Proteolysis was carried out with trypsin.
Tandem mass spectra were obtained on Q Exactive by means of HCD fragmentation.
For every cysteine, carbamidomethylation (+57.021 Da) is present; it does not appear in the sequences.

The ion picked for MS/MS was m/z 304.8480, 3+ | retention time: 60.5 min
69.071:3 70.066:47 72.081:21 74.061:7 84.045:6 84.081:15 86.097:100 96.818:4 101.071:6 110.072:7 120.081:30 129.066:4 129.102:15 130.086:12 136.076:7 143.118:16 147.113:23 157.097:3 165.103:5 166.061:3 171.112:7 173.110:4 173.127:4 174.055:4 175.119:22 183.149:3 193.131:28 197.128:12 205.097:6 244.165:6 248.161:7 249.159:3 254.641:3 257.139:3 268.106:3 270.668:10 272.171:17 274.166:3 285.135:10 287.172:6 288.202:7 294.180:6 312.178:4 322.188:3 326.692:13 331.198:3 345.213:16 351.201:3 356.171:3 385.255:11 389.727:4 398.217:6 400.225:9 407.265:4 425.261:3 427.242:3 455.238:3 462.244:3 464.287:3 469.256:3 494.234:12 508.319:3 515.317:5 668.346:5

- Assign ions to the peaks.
  70.07 -> P immonium, 72.08 -> V immonium, 74.06 -> y1^2, 84.08 -> K-NH3 immonium, 86.10 -> L/I immonium, 110.07 -> H immonium, 120.08 -> F immonium, 129.10 -> y1-H2O, 130.09 -> y1-NH3, 143.12 -> int AV-CO, 147.11 -> y1, 171.11 -> int AV, 173.11 -> y3^2, 197.13 -> int VP, 248.16 -> y2, 249.16 -> y5-H2O^2, 257.14 -> int FH-CO, 285.14 -> int FH, 326.69 -> y6^2, 345.21 -> y3, 356.17 -> int FHA, 398.22 -> b3, 400.23 -> y7^2, 455.24 -> int FHAV, 469.26 -> b4, 515.32 -> y5

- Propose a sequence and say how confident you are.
  LFHAVPTK (very strong, 99%)

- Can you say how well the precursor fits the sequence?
  The error is -0.8 ppm, given a calculated m/z of 304.8482.

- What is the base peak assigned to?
  Peak at m/z 86.097, assigned L/I immonium: the immonium ion of leucine or isoleucine.